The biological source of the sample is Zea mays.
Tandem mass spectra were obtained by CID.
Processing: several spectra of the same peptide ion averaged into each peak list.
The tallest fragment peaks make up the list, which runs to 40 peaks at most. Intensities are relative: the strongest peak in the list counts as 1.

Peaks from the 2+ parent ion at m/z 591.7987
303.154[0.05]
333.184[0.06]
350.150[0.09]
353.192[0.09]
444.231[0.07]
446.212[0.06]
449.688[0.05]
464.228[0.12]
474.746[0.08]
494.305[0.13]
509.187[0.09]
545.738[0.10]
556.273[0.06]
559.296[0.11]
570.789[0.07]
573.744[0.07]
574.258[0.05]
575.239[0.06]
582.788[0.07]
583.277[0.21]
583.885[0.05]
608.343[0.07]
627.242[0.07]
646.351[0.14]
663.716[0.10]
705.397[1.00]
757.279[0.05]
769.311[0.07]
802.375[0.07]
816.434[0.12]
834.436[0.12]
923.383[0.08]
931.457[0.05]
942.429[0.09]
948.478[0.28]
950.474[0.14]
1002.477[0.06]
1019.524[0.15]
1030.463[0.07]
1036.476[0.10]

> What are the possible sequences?
YANEPNPHIK - 0.99

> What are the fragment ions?
446.212,int. PNPH
474.746,y8 2+
494.305,y4
559.296,int. PNPHI
575.239,b5
582.788,precursor-H2O 2+
583.277,precursor-NH3 2+
608.343,y5
705.397,y6
769.311,b7-NH3
816.434,y7-H2O
834.436,y7
923.383,b8
931.457,y8-NH3
948.478,y8
1002.477,y9-NH3
1019.524,y9
1036.476,b9

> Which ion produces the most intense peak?
m/z 705.397 corresponds to y6, i.e. the last 6 residues (PNPHIK), charge 1+.

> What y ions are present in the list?
y4, y5, y6, y7, y8 and y9.

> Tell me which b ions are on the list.
b5, b8 and b9.